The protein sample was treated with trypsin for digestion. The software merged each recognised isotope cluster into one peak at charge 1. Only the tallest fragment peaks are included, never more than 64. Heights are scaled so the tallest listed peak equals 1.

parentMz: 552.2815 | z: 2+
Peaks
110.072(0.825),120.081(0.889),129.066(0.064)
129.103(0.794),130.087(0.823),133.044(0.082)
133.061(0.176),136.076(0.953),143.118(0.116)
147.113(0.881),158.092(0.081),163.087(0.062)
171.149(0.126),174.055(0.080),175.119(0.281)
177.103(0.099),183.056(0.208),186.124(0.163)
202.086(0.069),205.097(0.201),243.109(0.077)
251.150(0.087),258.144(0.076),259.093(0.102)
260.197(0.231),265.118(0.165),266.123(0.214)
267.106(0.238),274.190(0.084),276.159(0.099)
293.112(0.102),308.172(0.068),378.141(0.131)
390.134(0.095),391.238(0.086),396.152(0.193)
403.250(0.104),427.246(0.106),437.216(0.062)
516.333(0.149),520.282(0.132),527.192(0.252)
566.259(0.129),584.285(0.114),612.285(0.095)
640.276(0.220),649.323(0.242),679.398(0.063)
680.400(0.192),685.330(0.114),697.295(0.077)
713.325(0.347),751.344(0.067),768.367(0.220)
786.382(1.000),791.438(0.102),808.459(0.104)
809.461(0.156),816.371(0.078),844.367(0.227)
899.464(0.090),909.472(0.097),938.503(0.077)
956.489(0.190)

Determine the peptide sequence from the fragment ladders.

Converting the precursor at m/z 552.2815 (2+) to neutral mass gives 1102.548 Da.

y series read C-terminus first; origin at water plus a proton (19.018):
y1 147.113: +128.095 = K
y2 260.197: +113.084 = L/I
y3 391.238: +131.041 = M
y4 520.282: +129.044 = E
y5 649.323: +129.041 = E
y6 786.382: +137.059 = H
y7 899.464: +113.082 = L/I
y8 956.489: +57.025 = G
Step from the last y ion to MH+: 147.07 = F

b series (read from the N-terminus; start 1.007, a proton):
b2 205.097: +204.090 = possibly F + G
b ion 584.285: +379.188 = an unread stretch
b ion 713.325: +129.040 = E
b ion 844.367: +131.042 = M
From the final b ion to the full peptide (MH+, water subtracted): 241.18 = possibly K + L/I

The assignment is FGIHEEMLK, and calculation gives its mass as 1102.548 Da. The steps do not tell L from I, so the letters chosen there are not shown by the ladders.

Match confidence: 99%
Fragment assignments: y1 (147.113) | y2 (260.197) | y3 (391.238) | y4 (520.282) | y5 (649.323) | y6 (786.382) | y7 (899.464) | y8 (956.489) | b2 (205.097) | b5 (584.285) | b6 (713.325) | b7 (844.367) | y1-H2O (129.103) | y1-NH3 (130.087) | y6-H2O (768.367) | a2 (177.103) | a6 (685.330) | a7 (816.371) | internal IH (251.150) | internal EE (259.093) | internal GIH (308.172) | internal HEE-H2O (378.141) | internal EEM (390.134) | internal HEE (396.152) | internal GIHE (437.216) | internal HEEM (527.192) | imm. H (110.072) | imm. F (120.081)